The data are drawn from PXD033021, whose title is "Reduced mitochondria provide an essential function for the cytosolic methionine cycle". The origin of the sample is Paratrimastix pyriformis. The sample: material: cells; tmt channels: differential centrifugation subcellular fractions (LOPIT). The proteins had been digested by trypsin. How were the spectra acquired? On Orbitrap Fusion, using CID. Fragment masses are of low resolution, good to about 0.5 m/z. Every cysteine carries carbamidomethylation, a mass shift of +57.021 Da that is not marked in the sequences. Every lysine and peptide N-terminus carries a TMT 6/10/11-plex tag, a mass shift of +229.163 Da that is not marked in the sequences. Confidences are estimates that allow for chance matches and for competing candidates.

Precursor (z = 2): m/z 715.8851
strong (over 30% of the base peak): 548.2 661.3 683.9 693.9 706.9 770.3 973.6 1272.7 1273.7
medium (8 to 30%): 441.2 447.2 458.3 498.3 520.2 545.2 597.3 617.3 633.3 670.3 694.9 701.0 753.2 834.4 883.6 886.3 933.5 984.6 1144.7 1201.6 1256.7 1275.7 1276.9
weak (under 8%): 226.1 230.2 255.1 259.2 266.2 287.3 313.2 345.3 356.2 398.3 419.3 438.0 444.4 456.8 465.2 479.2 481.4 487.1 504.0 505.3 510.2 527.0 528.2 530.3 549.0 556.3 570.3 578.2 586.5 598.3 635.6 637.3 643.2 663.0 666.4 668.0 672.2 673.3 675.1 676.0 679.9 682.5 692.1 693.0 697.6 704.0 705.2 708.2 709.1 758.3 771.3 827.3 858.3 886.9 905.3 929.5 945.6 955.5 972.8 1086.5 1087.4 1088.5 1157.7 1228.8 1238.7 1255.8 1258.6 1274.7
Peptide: GCTLPQSPSVR (99%)
Molecular formula: C57[13C]4H104N17[15N]O19S; Calculated mass: 1429.7550 Da; Precursor mass error: +0.4 ppm; Intensity explained: 47%; Backbone bonds with an ion: 9 of 10; Organism: Paratrimastix pyriformis; Residues the ladder does not order: P8-S9
Marked peaks: y4 (458.3); y5 (545.2); y7 (770.3); y8 (883.6); y9 (984.6); y10 (1144.7); b1 (287.3); b2 (447.2); b3 (548.2); b4 (661.3); b5 (758.3); b6 (886.3); b7 (973.6); b9 (1157.7); b10 (1256.7); y4-NH3 (441.2); b3-H2O (530.3); b4-H2O (643.2); b7-H2O (955.5); b10-H2O (1238.7); a1 (259.2); a2 (419.3); a3 (520.2); a4 (633.3); p-H2O²⁺ (706.9); b3 isotope (549.0); y7 isotope (771.3)